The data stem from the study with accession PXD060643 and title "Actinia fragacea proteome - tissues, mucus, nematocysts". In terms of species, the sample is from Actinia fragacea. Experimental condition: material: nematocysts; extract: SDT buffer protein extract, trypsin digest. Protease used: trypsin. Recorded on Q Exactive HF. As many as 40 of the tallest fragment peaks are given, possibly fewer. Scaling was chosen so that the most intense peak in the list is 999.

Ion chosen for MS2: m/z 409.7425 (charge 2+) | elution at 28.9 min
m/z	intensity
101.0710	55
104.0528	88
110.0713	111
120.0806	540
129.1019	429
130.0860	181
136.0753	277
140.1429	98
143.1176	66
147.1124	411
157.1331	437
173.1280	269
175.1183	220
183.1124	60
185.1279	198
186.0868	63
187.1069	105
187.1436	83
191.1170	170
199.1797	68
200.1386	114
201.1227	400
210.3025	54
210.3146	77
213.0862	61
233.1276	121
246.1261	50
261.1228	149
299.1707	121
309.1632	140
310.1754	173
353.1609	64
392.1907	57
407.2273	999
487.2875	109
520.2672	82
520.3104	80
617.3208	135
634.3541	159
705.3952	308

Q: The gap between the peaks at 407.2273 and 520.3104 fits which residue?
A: The gap equals 113.0831 and corresponds to leucine or isoleucine (L/I), which has a residue mass of 113.0841.

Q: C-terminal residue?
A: Lysine [K].

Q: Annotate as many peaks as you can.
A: y1 at 147.1124; y2 at 310.1754; y3 at 407.2273; y4 at 520.3104; y5 at 634.3541; y6 at 705.3952; b2 at 185.1279; b3 at 299.1707; y1-H2O at 129.1019; y1-NH3 at 130.0860; a2 at 157.1331; internal AN at 186.0868; internal PY-CO at 233.1276; internal PY at 261.1228; imm. Y at 136.0753

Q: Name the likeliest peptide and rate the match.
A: LANIPYK
Certainty: 99%
Competing matches: nothing close